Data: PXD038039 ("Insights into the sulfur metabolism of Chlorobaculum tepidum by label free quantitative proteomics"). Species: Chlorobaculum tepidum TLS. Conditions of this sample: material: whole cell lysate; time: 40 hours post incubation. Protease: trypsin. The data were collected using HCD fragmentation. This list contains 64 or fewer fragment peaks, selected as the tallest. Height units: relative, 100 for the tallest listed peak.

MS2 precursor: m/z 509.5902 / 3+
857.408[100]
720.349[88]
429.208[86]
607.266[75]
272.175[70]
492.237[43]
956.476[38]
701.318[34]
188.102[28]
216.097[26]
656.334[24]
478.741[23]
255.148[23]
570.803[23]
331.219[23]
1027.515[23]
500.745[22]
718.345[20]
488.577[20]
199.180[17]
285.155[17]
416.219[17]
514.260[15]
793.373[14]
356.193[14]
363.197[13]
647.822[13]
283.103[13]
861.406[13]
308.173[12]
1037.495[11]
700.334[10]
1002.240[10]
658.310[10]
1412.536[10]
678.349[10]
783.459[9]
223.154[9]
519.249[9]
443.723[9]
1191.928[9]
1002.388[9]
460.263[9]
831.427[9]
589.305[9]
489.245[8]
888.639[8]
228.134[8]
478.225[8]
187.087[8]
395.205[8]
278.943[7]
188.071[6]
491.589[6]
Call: NTGNLAVHIDETSR
Probability correct: 99%
Alternatives: none
Modifications: none | Elemental formula: C62H103N21O24 | Calculated monoisotopic mass: 1525.7485 Da | Bonds covered: 9 of 13 | Species: Chlorobaculum tepidum
Identified fragments: [(363.197, "y3+"), (492.237, "y4+"), (607.266, "y5+"), (720.349, "y6+"), (857.408, "y7+"), (429.208, "y7++"), (956.476, "y8+"), (478.741, "y8++"), (1027.515, "y9+"), (514.260, "y9++"), (570.803, "y10++"), (656.334, "y12++"), (216.097, "b2+"), (647.822, "y12-NH3++"), (395.205, "b8-H2O++"), (188.102, "a2+"), (228.134, "int. NL"), (285.155, "int. GNL"), (308.173, "int. AVH"), (356.193, "int. GNLA")]